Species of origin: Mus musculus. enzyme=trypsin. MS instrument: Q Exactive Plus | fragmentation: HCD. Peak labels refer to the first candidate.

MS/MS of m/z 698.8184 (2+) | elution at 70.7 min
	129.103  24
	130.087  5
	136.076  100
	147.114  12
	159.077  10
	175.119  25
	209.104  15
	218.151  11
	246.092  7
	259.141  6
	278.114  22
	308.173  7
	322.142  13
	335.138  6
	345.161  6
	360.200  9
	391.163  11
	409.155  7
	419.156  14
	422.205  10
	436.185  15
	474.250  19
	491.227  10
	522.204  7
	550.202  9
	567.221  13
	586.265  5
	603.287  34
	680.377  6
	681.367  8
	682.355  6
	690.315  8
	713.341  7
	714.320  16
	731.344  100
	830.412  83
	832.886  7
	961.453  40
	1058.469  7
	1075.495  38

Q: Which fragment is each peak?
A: {"175.12": "y1", "360.20": "y3", "474.25": "y4", "603.29": "y5", "731.34": "y6", "830.41": "y7", "961.45": "y8", "1075.50": "y9", "159.08": "b2", "322.14": "b3", "436.19": "b4", "567.22": "b5", "586.27": "y5-NH3", "713.34": "y6-H2O", "714.32": "y6-NH3", "1058.47": "y9-NH3", "419.16": "b4-NH3", "550.20": "b5-NH3", "690.32": "p-NH3++", "246.09": "int. NM", "278.11": "int. YN", "335.14": "int. GYN", "345.16": "int. NMV", "409.16": "int. YNM", "136.08": "Imm-Y"}

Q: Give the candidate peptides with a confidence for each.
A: TGYNMVQENGQR (prob. 99%)